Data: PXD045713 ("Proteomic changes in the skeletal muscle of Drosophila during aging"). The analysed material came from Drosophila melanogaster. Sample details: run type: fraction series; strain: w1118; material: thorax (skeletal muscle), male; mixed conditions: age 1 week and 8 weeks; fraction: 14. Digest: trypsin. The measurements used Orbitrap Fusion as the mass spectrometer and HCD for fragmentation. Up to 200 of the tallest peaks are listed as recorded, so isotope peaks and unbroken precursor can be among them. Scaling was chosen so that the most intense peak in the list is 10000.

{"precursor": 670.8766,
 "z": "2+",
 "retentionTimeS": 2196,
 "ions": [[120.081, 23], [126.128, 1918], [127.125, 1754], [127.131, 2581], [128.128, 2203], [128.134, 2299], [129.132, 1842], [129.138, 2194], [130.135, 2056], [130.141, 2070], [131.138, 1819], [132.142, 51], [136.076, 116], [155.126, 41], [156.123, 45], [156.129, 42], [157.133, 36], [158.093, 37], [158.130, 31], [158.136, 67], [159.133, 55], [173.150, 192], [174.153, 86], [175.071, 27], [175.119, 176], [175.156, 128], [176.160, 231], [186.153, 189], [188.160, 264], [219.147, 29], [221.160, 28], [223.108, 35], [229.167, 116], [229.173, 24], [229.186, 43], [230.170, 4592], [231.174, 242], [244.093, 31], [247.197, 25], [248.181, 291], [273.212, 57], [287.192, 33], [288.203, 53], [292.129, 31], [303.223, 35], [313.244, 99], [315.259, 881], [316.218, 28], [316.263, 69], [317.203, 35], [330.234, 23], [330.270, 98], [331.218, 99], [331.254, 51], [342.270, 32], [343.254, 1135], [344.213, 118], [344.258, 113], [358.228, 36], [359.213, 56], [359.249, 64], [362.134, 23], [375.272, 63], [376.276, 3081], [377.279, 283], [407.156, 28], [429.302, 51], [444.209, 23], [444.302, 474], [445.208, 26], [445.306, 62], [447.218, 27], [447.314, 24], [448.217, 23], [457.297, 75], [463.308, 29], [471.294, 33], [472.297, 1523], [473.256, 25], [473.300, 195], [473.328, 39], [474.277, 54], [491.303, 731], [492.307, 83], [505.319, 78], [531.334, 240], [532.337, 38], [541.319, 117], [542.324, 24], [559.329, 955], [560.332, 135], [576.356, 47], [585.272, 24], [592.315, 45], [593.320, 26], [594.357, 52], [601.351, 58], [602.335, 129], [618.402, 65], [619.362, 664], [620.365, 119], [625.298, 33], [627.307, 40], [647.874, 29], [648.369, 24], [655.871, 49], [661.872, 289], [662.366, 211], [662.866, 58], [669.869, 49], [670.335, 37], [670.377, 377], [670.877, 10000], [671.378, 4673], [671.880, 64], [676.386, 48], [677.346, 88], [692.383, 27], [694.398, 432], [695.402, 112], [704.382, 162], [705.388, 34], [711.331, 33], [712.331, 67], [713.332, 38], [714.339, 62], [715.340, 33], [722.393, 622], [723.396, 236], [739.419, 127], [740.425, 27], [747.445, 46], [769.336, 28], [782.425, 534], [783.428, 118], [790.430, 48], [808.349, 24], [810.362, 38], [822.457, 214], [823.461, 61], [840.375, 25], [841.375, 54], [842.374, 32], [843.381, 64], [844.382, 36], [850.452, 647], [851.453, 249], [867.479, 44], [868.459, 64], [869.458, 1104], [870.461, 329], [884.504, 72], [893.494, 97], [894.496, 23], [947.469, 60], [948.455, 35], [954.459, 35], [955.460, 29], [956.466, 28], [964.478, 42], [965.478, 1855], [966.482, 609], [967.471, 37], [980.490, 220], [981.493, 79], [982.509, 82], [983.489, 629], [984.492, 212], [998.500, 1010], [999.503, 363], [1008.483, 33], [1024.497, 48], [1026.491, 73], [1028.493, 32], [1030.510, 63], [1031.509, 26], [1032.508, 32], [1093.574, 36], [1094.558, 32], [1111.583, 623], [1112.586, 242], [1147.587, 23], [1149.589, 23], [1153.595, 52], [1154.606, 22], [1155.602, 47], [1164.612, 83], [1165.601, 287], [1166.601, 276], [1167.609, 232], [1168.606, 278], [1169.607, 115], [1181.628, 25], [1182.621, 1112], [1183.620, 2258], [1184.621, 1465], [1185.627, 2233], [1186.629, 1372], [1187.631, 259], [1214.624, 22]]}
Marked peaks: 670.877 = prec++; 671.378 = prec++ isotope; 230.170 = cleaved tag; 376.276 = y1; 127.131 = reporter ion; 128.134 = reporter ion; 128.128 = reporter ion; 129.138 = reporter ion; 130.141 = reporter ion; 130.135 = reporter ion; 126.128 = reporter ion; 965.478 = b6; 129.132 = reporter ion; 131.138 = reporter ion; 127.125 = reporter ion; 472.297 = b2; 343.254 = b1; 869.458 = y5; 998.500 = y6; 559.329 = b3; 315.259 = a1; 491.303 = y2; 619.362 = y3; 850.452 = b5; 722.393 = b4; 966.482 = b6 isotope; 782.425 = y4; 444.302 = a2; 694.398 = a4; 999.503 = y6 isotope; 870.461 = y5 isotope; 661.872 = prec-H2O++; 377.279 = y1 isotope; 851.453 = b5 isotope; 231.174 = cleaved tag isotope; 531.334 = a3; 723.396 = b4 isotope; 980.490 = y6-H2O; 822.457 = a5; 473.300 = b2 isotope; 704.382 = b4-H2O; 560.332 = b3 isotope; 602.335 = y3-NH3; 620.365 = y3 isotope; 783.428 = y4 isotope; 541.319 = b3-H2O; 136.076 = imm(Y); 344.258 = b1 isotope; 695.402 = a4 isotope; 492.307 = y2 isotope; 981.493 = y6-H2O isotope; 316.263 = a1 isotope; 671.880 = prec++ 2nd isotope; 359.249 = y1-NH3; 445.306 = a2 isotope; 823.461 = a5 isotope; 947.469 = b6-H2O; 601.351 = y3-H2O; 474.277 = y2-NH3; 132.142 = reporter ion isotope; 532.337 = a3 isotope; 948.455 = b6-NH3; 705.388 = b4-H2O isotope; 292.129 = YQ internal; 244.093 = QD internal; 407.156 = YQD internal; 542.324 = b3-H2O isotope
Assignment: [TMT6plex]-LESYQDK[TMT6plex] 99%
PTMs: a TMT 6/10/11-plex tag on the N-terminus and a TMT 6/10/11-plex tag on K7
Formula: C54[13C]8H99N11[15N]2O19
Monoisotopic mass: 1339.7389 Da
Precursor mass error: -0.2 ppm
Cleavages seen: 6 of 6
Observed mass: 1339.739 Da
Residues the ladder does not order: none